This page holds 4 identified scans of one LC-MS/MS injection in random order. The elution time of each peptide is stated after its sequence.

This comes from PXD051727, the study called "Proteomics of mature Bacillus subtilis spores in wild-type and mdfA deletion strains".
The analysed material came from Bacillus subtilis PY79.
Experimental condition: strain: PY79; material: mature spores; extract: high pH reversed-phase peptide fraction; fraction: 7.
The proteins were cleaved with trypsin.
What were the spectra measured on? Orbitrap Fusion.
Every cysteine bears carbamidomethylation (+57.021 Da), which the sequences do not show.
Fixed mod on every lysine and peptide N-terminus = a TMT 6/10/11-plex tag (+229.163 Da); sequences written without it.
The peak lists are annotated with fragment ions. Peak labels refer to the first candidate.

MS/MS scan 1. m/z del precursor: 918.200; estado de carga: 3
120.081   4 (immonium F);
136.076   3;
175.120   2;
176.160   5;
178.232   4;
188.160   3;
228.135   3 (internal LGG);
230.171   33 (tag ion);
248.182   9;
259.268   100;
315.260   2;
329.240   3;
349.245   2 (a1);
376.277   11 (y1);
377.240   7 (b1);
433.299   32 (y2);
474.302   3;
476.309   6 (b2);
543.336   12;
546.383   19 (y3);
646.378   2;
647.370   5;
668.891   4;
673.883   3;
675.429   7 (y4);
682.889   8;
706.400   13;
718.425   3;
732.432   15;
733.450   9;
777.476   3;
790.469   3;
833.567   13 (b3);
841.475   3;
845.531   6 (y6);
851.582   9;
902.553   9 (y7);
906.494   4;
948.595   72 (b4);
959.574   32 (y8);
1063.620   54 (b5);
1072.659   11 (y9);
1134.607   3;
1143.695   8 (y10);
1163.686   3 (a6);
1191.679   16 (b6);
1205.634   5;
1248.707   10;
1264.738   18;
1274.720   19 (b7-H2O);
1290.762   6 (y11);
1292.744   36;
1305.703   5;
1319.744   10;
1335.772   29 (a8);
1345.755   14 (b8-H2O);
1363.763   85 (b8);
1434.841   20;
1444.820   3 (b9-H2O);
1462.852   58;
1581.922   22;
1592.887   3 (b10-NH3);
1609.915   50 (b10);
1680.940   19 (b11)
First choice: FVKN(+0.98)DQTAVFALGGLGEIGK [0.98]
Recorded at 94.7 min

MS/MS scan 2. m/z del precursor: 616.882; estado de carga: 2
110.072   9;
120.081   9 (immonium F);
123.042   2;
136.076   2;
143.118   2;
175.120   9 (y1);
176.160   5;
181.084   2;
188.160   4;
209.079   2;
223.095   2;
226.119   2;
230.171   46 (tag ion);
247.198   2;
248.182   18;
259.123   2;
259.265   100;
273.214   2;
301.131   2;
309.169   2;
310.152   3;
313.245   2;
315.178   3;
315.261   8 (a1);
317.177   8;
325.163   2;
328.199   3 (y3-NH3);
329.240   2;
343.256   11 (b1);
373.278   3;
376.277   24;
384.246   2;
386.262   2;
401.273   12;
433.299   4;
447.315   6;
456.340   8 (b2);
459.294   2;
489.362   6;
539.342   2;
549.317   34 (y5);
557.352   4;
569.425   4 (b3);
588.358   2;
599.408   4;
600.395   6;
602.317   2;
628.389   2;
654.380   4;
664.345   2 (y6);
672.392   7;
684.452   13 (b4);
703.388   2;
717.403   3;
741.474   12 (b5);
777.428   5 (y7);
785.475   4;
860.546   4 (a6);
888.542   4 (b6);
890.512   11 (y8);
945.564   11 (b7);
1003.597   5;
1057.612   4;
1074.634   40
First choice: IILDGFGLR [0.99]
Recorded at 86.9 min

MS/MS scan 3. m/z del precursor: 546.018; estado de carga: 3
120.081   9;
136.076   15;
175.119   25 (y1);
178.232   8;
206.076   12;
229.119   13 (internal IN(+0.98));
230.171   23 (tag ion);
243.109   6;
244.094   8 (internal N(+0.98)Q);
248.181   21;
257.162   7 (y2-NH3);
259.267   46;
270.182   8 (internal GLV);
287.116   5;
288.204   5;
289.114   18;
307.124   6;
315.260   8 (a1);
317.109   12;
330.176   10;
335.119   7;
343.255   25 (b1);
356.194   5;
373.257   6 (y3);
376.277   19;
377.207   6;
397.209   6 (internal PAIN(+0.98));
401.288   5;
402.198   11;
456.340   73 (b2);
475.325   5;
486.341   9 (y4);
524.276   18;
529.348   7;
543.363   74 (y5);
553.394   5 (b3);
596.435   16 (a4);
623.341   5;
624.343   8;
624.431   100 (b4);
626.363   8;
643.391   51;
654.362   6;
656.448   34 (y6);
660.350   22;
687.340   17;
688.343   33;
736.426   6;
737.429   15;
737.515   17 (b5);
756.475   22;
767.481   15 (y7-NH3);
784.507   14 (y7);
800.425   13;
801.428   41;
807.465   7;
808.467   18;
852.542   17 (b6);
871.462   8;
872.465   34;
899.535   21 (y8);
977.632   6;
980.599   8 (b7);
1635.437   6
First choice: IIPAIN(+0.98)QLGLVVR [0.99]
Recorded at 101.7 min

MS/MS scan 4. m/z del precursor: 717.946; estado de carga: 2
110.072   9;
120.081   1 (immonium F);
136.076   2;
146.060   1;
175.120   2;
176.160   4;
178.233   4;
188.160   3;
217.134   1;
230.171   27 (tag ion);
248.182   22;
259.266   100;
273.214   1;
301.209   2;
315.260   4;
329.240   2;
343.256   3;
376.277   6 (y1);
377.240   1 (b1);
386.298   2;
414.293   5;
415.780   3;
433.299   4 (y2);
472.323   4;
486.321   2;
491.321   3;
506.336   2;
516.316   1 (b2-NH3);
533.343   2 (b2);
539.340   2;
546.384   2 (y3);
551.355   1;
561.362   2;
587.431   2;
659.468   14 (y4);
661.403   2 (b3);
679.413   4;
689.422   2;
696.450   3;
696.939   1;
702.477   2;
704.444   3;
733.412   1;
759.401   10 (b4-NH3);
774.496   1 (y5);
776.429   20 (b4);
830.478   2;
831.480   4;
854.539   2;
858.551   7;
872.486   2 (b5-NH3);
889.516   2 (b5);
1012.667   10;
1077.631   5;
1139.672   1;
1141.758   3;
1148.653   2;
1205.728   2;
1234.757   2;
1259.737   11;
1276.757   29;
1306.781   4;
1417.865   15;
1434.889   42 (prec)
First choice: FRQN(+0.98)LLGK [0.99]
Recorded at 54.2 min